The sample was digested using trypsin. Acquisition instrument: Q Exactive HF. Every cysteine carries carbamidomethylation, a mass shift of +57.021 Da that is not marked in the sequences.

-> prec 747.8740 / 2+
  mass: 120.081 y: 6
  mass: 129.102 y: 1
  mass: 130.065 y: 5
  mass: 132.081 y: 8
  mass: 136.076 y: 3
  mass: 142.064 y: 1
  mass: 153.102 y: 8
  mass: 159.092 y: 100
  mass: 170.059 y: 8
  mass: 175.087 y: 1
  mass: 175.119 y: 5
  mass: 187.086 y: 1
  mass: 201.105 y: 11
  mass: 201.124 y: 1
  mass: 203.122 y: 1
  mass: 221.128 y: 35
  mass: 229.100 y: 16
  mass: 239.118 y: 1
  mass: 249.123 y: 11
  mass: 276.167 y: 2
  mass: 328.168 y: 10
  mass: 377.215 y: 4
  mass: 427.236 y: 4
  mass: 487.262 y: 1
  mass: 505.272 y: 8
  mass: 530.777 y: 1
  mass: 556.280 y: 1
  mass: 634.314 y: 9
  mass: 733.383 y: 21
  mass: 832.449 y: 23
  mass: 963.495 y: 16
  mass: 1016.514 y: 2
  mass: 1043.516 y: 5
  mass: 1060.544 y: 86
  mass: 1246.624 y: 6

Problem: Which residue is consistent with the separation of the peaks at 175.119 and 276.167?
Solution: The distance between the peaks is 101.048, which fits the residue mass of threonine (T), 101.048.

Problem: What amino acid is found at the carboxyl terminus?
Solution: Arginine, symbol R.

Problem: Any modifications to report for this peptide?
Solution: None to report.

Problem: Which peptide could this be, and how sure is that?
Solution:
* TFWPMVVEQTTR [99%]

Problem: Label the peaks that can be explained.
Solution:
- immonium F, 120.081
- immonium W, 159.092
- y1, 175.119
- internal PM-CO, 201.105
- a2, 221.128
- internal PM, 229.100
- b2, 249.123
- y2, 276.167
- internal PMV, 328.168
- y3, 377.215
- internal PMVV, 427.236
- y4-H2O, 487.262
- y4, 505.272
- y9++, 530.777
- internal PMVVE, 556.280
- y5, 634.314
- y6, 733.383
- y7, 832.449
- y8, 963.495
- y9-NH3, 1043.516
- y9, 1060.544
- y10, 1246.624